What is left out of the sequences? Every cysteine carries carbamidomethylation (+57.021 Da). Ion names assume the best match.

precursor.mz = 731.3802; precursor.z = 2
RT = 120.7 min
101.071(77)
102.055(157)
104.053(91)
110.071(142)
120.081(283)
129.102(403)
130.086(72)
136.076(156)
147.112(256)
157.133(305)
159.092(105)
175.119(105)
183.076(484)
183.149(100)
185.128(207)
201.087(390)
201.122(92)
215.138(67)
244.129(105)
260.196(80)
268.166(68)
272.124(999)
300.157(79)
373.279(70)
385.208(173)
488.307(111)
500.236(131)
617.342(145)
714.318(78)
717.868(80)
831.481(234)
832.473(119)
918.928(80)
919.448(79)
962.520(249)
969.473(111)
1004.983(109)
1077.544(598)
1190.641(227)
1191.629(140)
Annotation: 102.055 is a1 | 104.053 is immonium M | 129.102 is y1-H2O | 130.086 is y1-NH3 | 147.112 is y1 | 157.133 is int(AL-CO) | 183.076 is b2-H2O | 185.128 is int(AL) | 201.087 is b2 | 215.138 is int(TL) | 244.129 is a3 | 260.196 is y2 | 272.124 is b3 | 300.157 is int(ALD) | 373.279 is y3 | 385.208 is b4 | 488.307 is y4 | 500.236 is b5 | 617.342 is y5 | 714.318 is b7-H2O | 831.481 is y7 | 962.520 is y8 | 1077.544 is y9 | 1190.641 is y10
Rank 1: [+42.0106]-SAALDMTLEDIIK
Posterior probability: 99%
Runners-up: none close
Elemental formula: C63H108N14O23S
Calculated monoisotopic mass: 1460.7432 Da
Intensity explained: 76%
Bond coverage: 10 of 12
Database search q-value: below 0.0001
Neutral mass: 1460.746 Da
Residues the ladder does not order: S1-A2, T7-L8

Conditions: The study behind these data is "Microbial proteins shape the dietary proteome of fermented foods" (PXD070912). The sample: material: tempeh; extract: SDS lysate, S-Trap tryptic peptides. The peptides come from proteins digested with trypsin. The instrument was Orbitrap Exploris 480, and the fragmentation method was HCD.